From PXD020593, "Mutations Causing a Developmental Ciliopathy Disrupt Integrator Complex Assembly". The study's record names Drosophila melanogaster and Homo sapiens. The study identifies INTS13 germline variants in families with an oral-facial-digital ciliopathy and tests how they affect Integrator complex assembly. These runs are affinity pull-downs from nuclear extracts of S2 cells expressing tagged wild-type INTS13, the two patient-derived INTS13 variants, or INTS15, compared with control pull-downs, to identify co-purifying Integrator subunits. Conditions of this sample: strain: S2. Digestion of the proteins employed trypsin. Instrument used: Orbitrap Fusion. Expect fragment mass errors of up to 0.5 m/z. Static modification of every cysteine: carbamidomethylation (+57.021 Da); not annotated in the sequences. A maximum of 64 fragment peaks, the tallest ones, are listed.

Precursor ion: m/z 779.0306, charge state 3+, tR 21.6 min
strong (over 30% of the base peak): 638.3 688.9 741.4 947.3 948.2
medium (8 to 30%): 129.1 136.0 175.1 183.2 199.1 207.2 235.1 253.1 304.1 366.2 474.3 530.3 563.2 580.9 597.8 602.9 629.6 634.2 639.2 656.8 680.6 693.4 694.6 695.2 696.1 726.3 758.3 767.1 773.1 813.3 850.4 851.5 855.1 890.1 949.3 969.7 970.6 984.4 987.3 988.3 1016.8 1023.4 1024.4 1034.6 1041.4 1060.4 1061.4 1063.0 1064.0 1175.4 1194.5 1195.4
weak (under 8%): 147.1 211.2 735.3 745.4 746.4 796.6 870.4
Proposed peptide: [Acetyl]-SSPDDRIPIHDLPSEAGSDER
Assignment confidence: 0.99
PTMs: acetylation on the N-terminus
Molecular formula: C96H151N29O39
Intensity explained: 45%
Bonds covered: 10 of 20
Order not shown by the fragments: S1-I7, P8-I9, S14-E15, G17-D19
Identified fragments: b11 2+ = 638.3; y9 = 947.3; y9 isotope = 948.2; b9 = 1023.4; y2 = 304.1; p-H2O 3+ = 773.1; y10 = 1060.4; y12 2+ = 656.8; b7 = 813.3; y1 = 175.1; y9 2+ = 474.3; b9 isotope = 1024.4; b19 2+ = 1016.8; y6 = 634.2; b10 2+ = 580.9; y8 = 850.4; y11 = 1175.4; y5 = 563.2; y10 isotope = 1061.4; b2-H2O = 199.1; y7-H2O = 745.4